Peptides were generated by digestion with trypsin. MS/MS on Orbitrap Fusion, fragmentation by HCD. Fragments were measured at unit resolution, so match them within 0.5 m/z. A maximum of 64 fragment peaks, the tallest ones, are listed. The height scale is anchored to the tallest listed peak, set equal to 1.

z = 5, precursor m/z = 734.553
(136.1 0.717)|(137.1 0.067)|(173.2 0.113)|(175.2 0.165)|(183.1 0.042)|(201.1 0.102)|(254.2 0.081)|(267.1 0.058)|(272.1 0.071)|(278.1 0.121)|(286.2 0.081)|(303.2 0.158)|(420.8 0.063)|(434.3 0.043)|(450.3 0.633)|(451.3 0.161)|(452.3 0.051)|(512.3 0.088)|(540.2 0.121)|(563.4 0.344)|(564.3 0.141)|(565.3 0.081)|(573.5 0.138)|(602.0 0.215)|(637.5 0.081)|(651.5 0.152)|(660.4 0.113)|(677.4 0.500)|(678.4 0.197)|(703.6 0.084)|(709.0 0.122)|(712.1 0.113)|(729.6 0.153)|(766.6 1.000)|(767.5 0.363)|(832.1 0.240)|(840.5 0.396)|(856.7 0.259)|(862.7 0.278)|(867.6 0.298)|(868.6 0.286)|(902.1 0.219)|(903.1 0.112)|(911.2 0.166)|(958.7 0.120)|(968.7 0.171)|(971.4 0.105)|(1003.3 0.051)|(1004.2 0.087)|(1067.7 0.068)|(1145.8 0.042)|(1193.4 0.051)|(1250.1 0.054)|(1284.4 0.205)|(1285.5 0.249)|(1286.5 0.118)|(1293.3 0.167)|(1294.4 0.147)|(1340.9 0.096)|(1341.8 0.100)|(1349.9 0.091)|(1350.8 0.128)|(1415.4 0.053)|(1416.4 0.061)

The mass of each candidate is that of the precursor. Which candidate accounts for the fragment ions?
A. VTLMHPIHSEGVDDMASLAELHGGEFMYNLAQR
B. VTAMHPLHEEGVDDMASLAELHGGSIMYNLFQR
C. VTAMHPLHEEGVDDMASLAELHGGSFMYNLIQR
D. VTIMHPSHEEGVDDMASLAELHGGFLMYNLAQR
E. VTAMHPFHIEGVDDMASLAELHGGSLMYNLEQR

Choose B, VTAMHPLHEEGVDDMASLAELHGGSIMYNLFQR. How many b and y ions match? 23 for A, 35 for B, 27 for C, 9 for D and 12 for E.

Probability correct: 0.99
Assigned peaks: 136.1: imm. Y, 173.2: a2, 175.2: y1, 183.1: b2-H2O, 201.1: b2, 254.2: b3-H2O, 272.1: b3, 286.2: y2-NH3, 303.2: y2, 420.8: y6^2+, 450.3: y3, 451.3: y3 13C, 512.3: a5, 540.2: b5, 563.4: y4, 564.3: y4 13C, 573.5: b10^2+, 602.0: b11^2+, 637.5: b6, 651.5: b12^2+, 660.4: y5-NH3, 677.4: y5, 678.4: y5 13C, 709.0: b13^2+, 712.1: y12^2+ or b20^3+, 766.6: b14^2+, 832.1: b15^2+, 840.5: y6, 862.7: b25^3+, 867.6: b16^2+, 902.1: b17-H2O^2+, 911.2: b17^2+, 968.7: y17^2+, 971.4: y7, 1003.3: b19^2+, 1004.2: y18^2+, 1067.7: b20^2+, 1284.4: b25-H2O^2+, 1293.3: b25^2+, 1340.9: b26-H2O^2+, 1349.9: b26^2+, 1415.4: b27^2+